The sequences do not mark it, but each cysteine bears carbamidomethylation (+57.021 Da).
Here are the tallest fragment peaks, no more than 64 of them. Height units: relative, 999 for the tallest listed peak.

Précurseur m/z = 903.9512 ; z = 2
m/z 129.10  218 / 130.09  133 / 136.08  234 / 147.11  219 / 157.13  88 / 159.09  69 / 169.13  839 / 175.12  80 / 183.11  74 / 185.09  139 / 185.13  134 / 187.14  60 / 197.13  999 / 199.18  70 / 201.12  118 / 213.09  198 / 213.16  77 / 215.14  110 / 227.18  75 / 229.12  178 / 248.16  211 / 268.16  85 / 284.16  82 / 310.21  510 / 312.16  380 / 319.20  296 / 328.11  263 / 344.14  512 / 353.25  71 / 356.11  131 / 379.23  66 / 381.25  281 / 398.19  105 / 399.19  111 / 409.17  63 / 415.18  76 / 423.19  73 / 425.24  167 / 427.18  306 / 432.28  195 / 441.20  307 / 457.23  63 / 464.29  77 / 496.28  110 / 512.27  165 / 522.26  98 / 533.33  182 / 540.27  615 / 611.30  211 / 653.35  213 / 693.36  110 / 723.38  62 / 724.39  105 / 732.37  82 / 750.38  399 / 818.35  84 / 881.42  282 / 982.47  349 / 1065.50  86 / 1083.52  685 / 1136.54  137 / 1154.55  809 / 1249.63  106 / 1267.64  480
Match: IDDPVLATTMGCTLATK - 99%
Monoisotopic mass: 1805.8903 Da | Mass error: -1.4 ppm | Matched intensity: 85% | Bonds covered: 15 of 16 | Neutral mass: 1805.888 Da
Annotated peaks:
147.11	y1
248.16	y2
319.20	y3
432.28	y4
533.33	y5
693.36	y6
750.38	y7
881.42	y8
982.47	y9
1083.52	y10
1154.55	y11
1267.64	y12
229.12	b2
344.14	b3
441.20	b4
540.27	b5
653.35	b6
724.39	b7
129.10	y1-18
130.09	y1-17
1065.50	y10-18
1136.54	y11-18
1249.63	y12-18
723.38	y14-18^2+
423.19	b4-18
522.26	b5-18
201.12	a2
512.27	a5
157.13	int LA-28
169.13	int PV-28
185.09	int DP-28
185.13	int LA
187.14	int TL-28
197.13	int PV
213.09	int DP
213.16	int VL
215.14	int TL
310.21	int PVL
312.16	int DPV
328.11	int DDP
381.25	int PVLA
425.24	int DPVL
427.18	int DDPV

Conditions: The peptides come from proteins digested with trypsin. The peptide ions were fragmented by HCD; the mass spectrometer was Q Exactive.